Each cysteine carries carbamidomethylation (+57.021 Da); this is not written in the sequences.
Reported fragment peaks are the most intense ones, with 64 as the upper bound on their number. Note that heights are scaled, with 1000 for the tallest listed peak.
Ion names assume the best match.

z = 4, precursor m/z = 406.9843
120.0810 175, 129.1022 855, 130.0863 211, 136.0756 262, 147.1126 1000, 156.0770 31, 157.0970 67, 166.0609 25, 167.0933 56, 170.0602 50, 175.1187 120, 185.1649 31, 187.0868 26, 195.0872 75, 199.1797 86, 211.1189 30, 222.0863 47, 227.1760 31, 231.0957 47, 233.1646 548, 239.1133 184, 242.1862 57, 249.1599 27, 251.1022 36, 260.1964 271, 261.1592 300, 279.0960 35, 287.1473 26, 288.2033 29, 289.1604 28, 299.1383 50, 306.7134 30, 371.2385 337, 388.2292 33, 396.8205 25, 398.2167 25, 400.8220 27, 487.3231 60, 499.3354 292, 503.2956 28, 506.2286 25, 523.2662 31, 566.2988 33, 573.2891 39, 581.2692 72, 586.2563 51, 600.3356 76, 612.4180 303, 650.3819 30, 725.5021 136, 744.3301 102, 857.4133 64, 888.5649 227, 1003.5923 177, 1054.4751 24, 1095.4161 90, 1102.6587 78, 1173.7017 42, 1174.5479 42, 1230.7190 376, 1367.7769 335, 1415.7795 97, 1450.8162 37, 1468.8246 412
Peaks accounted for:
  175.12 y1 +R
  371.24 y3 +PV
  499.34 y4 +K
  612.42 y5 +I
  306.71 y5(2+)
  725.50 y6 +L
  888.56 y7 +Y
  1003.59 y8 +D
  1102.66 y9 +V
  1173.70 y10 +A
  1230.72 y11 +G
  1367.78 y12 +H
  1468.82 y13 +T
  157.10 b2 +GV
  523.27 b6
  1450.82 b14
  129.10 a2
  167.09 HG-28 internal
  195.09 HG internal
  199.18 LI-28 internal
  211.12 TH-28 internal
  227.18 LI internal
  239.11 TH internal
  242.19 IK internal
  251.10 DY-28 internal
  279.10 DY internal
  136.08 immonium Y
Leading candidate: GVTHGAVDYLIKPVR
Probability: 99%
Other candidates: n/a
Calculated monoisotopic mass: 1623.9097 Da
Precursor mass error: -1.0 ppm
Bond coverage: 12 of 14
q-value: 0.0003
Observed mass: 1623.908 Da

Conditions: The biological source of the sample is Arabidopsis thaliana. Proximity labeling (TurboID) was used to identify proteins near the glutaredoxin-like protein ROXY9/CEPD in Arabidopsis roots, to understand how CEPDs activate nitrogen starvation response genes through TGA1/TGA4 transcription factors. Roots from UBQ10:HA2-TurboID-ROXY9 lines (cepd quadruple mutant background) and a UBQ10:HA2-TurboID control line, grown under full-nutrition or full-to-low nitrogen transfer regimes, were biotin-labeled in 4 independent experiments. Sample conditions: strain: Col-0; material: root; treatment: biotin 150 µM, 1 h; extract: streptavidin pull-down of biotinylated proteins. Protease: trypsin. The instrument was Q Exactive HF. Charge deconvolution was applied to those fragments whose charge was readable.